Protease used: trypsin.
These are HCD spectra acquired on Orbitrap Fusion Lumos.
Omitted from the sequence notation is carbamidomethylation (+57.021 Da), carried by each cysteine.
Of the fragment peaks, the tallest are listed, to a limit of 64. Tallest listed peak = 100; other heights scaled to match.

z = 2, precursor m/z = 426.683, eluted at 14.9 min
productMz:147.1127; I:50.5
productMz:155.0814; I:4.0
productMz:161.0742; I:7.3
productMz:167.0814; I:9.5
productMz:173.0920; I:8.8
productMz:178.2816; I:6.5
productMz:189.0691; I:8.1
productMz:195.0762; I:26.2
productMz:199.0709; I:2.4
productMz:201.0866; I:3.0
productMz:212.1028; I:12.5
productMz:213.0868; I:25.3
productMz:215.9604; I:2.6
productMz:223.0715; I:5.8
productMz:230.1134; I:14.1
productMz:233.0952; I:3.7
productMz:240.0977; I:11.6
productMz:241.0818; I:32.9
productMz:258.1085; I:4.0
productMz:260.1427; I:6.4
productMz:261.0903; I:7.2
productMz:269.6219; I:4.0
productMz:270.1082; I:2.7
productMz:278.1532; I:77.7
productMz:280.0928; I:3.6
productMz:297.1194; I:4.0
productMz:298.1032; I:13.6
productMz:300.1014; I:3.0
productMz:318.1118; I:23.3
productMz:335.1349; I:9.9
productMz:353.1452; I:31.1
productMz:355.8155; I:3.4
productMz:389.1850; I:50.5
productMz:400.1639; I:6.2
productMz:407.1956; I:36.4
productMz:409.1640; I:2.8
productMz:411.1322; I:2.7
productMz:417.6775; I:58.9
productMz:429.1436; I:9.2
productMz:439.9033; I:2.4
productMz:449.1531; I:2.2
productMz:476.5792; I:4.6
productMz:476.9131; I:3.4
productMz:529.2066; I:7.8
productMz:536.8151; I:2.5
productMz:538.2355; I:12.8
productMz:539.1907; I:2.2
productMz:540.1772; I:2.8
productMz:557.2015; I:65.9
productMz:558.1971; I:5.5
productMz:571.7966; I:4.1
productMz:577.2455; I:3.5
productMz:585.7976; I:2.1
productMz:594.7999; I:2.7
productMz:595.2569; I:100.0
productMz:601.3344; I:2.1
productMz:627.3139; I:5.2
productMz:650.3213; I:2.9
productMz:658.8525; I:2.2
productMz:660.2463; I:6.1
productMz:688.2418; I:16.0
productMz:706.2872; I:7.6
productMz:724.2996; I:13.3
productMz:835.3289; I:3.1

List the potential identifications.
QEGMEMK, probability 99%

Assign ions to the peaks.
147.11 is y1, 161.07 is int GM-CO, 189.07 is int GM, 230.11 is a2, 233.10 is int ME-CO, 240.10 is b2-H2O, 241.08 is b2-NH3, 258.11 is b2, 260.14 is y2-H2O, 261.09 is int ME, 269.62 is y4++, 278.15 is y2, 297.12 is b3-H2O, 298.10 is b3-NH3, 300.10 is int EGM-H2O, 318.11 is int EGM, 389.19 is y3-H2O, 407.20 is y3, 417.68 is p-H2O++, 429.14 is b4-NH3, 449.15 is int GMEM, 538.24 is y4, 557.20 is b5-H2O, 577.25 is y5-H2O, 595.26 is y5, 688.24 is b6-H2O, 706.29 is y6-H2O, 724.30 is y6

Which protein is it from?
Hyaluronan mediated motility receptor (HMMR, O75330, Homo sapiens), residues 188 to 194.

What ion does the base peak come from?
m/z 595.2569 corresponds to y5, i.e. the last 5 residues (GMEMK), charge 1+.